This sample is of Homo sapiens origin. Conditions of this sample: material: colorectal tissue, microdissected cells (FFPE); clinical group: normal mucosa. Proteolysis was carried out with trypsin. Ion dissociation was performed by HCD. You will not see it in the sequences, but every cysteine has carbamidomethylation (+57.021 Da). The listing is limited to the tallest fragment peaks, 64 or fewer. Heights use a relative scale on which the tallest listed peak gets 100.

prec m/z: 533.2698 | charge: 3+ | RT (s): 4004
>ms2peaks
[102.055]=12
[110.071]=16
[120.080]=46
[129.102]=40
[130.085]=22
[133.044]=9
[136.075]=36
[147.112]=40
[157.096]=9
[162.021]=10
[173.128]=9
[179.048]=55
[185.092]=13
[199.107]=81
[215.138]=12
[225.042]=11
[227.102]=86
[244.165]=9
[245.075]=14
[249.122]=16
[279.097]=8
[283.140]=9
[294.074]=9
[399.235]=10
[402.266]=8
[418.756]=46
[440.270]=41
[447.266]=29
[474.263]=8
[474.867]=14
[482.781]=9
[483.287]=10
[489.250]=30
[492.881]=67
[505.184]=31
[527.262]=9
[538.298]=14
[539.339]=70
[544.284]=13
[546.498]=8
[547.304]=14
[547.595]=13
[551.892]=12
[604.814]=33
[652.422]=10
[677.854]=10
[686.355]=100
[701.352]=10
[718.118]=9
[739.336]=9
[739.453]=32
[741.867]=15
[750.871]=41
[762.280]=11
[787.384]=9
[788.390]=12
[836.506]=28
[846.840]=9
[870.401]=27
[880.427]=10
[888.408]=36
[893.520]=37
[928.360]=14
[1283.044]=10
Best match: PEYDEAGPSIVHRK (confidence 99%)
Modified residues: none | Chemical formula: C70H108N20O23 | Monoisotopic mass: 1596.7896 Da | Precursor error: -1.3 ppm | Bond coverage: 12 of 13 | From protein: Actin, gamma-enteric smooth muscle (ACTG2, P63267) | Protein's organism: Homo sapiens | Precursor neutral mass: 1596.788 Da | Order taken from the database: H12-R13
Assigned peaks: 102.055 [imm E], 110.071 [imm H], 129.102 [y1-H2O], 130.085 [y1-NH3], 136.075 [imm Y], 147.112 [y1], 157.096 [internal PS-CO], 185.092 [internal PS], 199.107 [a2], 227.102 [b2], 245.075 [internal DE], 279.097 [internal YD], 418.756 [y7²⁺], 440.270 [y3], 447.266 [y8²⁺], 482.781 [y9²⁺], 483.287 [y9²⁺ isotope], 505.184 [b4], 527.262 [parent-H2O³⁺], 538.298 [y10-H2O²⁺], 539.339 [y4], 547.304 [y10²⁺], 604.814 [y11²⁺], 652.422 [y5], 686.355 [y12²⁺], 739.453 [y6], 741.867 [y13-H2O²⁺], 750.871 [y13²⁺], 836.506 [y7], 893.520 [y8], 928.360 [b9-H2O]